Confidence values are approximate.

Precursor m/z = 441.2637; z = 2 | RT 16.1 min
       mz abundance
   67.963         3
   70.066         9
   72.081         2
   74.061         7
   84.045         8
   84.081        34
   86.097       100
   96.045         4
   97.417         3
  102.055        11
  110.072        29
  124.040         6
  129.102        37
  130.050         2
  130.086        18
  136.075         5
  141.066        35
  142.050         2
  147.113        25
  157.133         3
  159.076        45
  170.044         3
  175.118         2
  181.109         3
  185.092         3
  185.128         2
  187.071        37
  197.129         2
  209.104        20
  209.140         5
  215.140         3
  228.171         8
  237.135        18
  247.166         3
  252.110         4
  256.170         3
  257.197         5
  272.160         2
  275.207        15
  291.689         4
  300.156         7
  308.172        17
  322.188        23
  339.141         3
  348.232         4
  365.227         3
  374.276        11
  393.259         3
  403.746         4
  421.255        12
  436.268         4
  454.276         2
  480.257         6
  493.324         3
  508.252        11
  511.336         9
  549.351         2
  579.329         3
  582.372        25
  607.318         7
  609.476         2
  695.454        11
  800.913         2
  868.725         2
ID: GEIAHVKK
Certainty: 0.99
Chemical formula: C39H68N12O11; Monoisotopic mass: 880.5131 Da; Mass error: -0.2 ppm; Bonds covered: 6 of 7; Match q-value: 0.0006; Source protein: Keratin, type II cytoskeletal 2 epidermal (KRT2, P35908); Precursor neutral mass: 880.513 Da; Peptide ends: one end was not made by the enzyme; Order taken from the database: G1-E2
Peak annotations: 72.08 is immonium V, 84.05 is immonium E-H2O, 84.08 is immonium K-NH3, 86.10 is immonium L/I, 102.06 is immonium E, 110.07 is immonium H, 129.10 is y1-H2O, 130.09 is y1-NH3, 147.11 is y1, 157.13 is internal IA-CO, 159.08 is a2, 181.11 is internal AH-CO, 185.13 is internal IA, 187.07 is b2, 209.10 is internal AH, 209.14 is internal HV-CO, 228.17 is internal VK, 237.14 is internal HV, 256.17 is y4(2+), 257.20 is y2-H2O, 272.16 is a3, 275.21 is y2, 291.69 is y5(2+), 300.16 is b3, 308.17 is internal AHV, 322.19 is internal IAH, 348.23 is y6(2+), 365.23 is internal HVK, 374.28 is y3, 403.75 is y7-H2O(2+), 421.26 is internal IAHV, 436.27 is internal AHVK, 480.26 is a5, 493.32 is y4-H2O, 508.25 is b5, 511.34 is y4, 579.33 is a6, 582.37 is y5, 607.32 is b6, 695.45 is y6

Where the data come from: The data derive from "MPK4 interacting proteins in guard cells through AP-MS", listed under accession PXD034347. Sample: Arabidopsis thaliana. Experimental condition: treatment: bait: anti-FLAG immunoprecipitation; extract: anti-FLAG immunoprecipitate. The proteins underwent trypsin digestion. Instrument used: Q Exactive. Fragmentation used: HCD.